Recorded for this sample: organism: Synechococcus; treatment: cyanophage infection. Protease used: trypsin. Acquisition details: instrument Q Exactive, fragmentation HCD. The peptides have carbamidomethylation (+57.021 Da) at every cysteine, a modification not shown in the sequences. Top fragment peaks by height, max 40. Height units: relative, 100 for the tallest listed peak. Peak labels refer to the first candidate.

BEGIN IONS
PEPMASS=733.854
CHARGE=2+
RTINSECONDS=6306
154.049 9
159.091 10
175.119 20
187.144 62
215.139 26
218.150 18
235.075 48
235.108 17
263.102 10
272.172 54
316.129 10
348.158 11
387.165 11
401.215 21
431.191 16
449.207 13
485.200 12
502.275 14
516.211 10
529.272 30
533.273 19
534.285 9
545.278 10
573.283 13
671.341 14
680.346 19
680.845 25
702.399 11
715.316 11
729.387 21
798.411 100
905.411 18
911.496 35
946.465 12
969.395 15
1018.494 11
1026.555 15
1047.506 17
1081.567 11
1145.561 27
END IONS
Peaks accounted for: no ion series assigned
What it could be: no peptide assigned
Neutral mass: 1465.693 Da